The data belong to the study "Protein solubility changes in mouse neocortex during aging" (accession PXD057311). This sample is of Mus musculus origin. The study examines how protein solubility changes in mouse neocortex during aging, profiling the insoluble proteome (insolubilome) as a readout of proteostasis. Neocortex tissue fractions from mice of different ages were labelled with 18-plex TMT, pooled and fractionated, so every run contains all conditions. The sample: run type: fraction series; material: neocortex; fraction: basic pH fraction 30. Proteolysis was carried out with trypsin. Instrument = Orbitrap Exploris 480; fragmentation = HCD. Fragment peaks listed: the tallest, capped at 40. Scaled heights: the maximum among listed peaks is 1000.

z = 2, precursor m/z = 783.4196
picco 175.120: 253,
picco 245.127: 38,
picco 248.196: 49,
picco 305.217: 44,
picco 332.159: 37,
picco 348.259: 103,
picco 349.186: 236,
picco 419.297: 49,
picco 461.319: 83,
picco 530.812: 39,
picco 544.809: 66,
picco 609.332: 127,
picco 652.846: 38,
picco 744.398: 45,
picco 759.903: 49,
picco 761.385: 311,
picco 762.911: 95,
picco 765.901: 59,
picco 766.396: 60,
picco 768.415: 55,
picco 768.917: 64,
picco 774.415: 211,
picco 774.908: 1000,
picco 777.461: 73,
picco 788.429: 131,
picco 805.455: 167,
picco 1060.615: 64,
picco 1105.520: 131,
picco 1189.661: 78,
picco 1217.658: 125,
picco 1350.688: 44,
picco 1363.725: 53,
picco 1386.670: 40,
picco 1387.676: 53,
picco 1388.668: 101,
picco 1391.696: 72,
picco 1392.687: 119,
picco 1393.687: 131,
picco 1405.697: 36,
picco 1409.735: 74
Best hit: [+304.2071]-RASGEPSVESSR
Certainty: near certain
PTMs: a TMTpro tag on the N-terminus
Calculated monoisotopic mass: 1564.8130 Da
Precursor mass error: +7.4 ppm
Matched intensity: 68%
Bond coverage: 6 of 11
Source protein: Dihydropyrimidinase-related protein 2 (Dpysl2, A0AAQ4VMY7)
Organism: Mus musculus
Peak identities:
175.120  y1
245.127  y2-NH3
305.217  intact tag
332.159  y3-NH3
349.186  y3
461.319  b1
544.809  b8(2+)
609.332  b9(2+)
652.846  b10(2+)
761.385  y7
774.415  p-H2O(2+)
774.908  p-NH3(2+)
777.461  a5
788.429  b5-NH3
805.455  b5
1105.520  y11
1189.661  a9
1217.658  b9